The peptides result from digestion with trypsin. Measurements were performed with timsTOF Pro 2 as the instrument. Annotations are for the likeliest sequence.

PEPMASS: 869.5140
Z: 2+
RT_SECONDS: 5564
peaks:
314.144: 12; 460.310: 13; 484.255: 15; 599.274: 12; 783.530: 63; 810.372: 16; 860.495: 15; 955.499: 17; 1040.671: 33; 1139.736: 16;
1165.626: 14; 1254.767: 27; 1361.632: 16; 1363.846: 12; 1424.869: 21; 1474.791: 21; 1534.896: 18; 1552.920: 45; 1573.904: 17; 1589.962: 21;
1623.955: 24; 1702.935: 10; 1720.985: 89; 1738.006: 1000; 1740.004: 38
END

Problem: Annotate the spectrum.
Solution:
y4: 460.310
y7: 783.530
y9: 1040.671
y10: 1139.736
y11: 1254.767
y13: 1424.869
y14: 1552.920
y15: 1623.955
b3: 314.144
b5: 484.255
b6: 599.274
b9: 955.499
b11: 1165.626
y14-H2O: 1534.896
b8-NH3: 810.372
b15-H2O: 1573.904
parent-H2O 2+: 860.495
parent: 1738.006

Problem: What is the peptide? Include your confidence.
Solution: NAQGLDVEKPLILTVK, 99%

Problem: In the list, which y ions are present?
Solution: y4, y7, y9, y10, y11, y13, y14 and y15.

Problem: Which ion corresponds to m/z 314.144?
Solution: What appears at m/z 314.144 is b3, namely the first 3 residues (NAQ), charge 1+.

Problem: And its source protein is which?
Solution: Desmoglein-3 (DSG3, P32926), residues 131 to 146.